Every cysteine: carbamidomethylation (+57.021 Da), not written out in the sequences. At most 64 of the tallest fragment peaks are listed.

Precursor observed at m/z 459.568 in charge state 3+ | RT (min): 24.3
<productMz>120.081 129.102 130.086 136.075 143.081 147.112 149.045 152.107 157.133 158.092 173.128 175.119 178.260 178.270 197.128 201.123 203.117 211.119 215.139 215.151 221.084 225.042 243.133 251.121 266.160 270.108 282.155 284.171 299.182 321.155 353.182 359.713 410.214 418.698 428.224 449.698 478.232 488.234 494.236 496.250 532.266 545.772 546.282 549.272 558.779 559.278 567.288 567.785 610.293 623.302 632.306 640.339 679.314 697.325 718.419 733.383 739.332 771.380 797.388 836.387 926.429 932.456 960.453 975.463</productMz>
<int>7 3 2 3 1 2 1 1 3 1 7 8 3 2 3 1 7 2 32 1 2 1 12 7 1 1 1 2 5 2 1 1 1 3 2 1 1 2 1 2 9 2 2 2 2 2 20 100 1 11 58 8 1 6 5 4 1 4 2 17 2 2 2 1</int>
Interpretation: LEAARPGDAGTYR (confidence 99%)
PTMs: none
Formula: C58H93N19O20
Theoretical neutral mass: 1375.6844 Da
Explained intensity: 73%
Bond coverage: 8 of 12
Protein match: Immunoglobulin superfamily member 8 (IGSF8, A0A8I5N8E1)
Peak identities: 175.119 is y1 | 496.250 is y4 | 567.288 is y5 | 739.332 is y7 | 836.387 is y8 | 418.698 is y8²⁺ | 532.266 is y10²⁺ | 567.785 is y11²⁺ | 632.306 is y12²⁺ | 243.133 is b2 | 158.092 is y1-NH3 | 321.155 is y2-NH3 | 549.272 is y5-H2O | 975.463 is y9-NH3 | 488.234 is y9-NH3²⁺ | 558.779 is y11-H2O²⁺ | 623.302 is y12-H2O²⁺ | 215.139 is a2 | 143.081 is int AA | 270.108 is int PGD | 299.182 is int AAR | 428.224 is int EAAR | 136.075 is immonium Y | 559.278 is y11-H2O²⁺ M+1

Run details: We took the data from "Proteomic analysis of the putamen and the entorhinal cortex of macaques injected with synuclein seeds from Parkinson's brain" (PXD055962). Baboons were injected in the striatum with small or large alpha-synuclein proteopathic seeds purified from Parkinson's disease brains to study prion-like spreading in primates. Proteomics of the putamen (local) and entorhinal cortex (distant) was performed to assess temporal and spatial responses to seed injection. The sample: organism: Papio (baboon). Digestion protease: trypsin. Acquisition: HCD on Orbitrap Fusion Lumos.